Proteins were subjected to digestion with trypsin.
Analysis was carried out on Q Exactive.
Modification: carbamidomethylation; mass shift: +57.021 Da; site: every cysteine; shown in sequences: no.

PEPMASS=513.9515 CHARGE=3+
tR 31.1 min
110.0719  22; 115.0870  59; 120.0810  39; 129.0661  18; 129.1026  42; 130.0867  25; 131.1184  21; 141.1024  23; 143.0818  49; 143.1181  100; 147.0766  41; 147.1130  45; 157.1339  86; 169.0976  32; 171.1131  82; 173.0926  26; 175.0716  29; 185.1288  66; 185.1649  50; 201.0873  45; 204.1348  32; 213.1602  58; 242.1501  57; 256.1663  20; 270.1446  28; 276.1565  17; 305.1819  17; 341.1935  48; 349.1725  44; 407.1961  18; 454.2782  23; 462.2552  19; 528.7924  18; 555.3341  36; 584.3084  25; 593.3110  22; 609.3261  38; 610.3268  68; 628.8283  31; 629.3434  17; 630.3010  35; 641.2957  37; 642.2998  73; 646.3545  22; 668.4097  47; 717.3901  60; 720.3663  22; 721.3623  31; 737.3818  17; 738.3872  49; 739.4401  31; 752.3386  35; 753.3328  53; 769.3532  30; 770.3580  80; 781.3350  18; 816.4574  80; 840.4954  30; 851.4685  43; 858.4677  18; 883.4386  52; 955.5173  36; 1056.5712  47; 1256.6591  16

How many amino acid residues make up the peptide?
15 residues.

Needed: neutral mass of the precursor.
Evaluating 3 × (m/z − 1.00728) gives 1538.833 Da.

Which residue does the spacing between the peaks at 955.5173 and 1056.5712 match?
Spacing 101.0539 -> threonine (T), residue mass 101.0477.

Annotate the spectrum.
  147.1130 y1
  204.1348 y2
  341.1935 y3
  454.2782 y4
  668.4097 y6
  840.4954 y8
  955.5173 y9
  1056.5712 y10
  528.7924 y10²⁺
  593.3110 y11²⁺
  1256.6591 y12
  628.8283 y12²⁺
  171.1131 b2
  129.1026 y1-H2O
  130.0867 y1-NH3
  584.3084 y11-H2O²⁺
  143.1181 a2
  110.0719 H immonium

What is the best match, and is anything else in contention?
VAIAETDTALTLHGK
Certainty: confident, 99%
Runners-up: none close
Apparently also in the isolation window: AAIQSFMEK (2+, m/z 512.76): b2 143.0818, b3 256.1663, y2 276.1565, y3 407.1961, y5 641.2957, y6 769.3532